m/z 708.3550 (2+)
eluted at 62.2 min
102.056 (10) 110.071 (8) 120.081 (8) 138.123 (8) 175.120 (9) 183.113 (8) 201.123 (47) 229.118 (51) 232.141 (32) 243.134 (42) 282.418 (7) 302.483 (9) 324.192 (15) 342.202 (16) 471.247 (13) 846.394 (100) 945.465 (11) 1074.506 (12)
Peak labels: [(175.12, "y1"), (232.14, "y2"), (846.39, "y8"), (945.47, "y9"), (1074.51, "y10"), (229.12, "b2"), (342.20, "b3"), (471.25, "b4"), (324.19, "b3-H2O"), (102.06, "a1"), (201.12, "a2"), (243.13, "int(IE)")]
ID: EVIEVPSVESDGR
Confidence: 0.99
Modified residues: none
Elemental formula: C59H98N16O24
Calculated mass: 1414.6940 Da
Precursor mass error: +1.0 ppm
Bonds covered: 6 of 12
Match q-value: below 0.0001
Measured neutral mass: 1414.695 Da
Order taken from the database: E1-V2, P6-D11

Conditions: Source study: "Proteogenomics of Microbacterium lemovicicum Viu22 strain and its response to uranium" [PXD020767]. Material from Microbacterium sp. LEw-1055 was analysed. Recorded for this sample: strain: Viu22. Enzymatic digestion was performed using trypsin. Analysis was carried out on Q Exactive HF.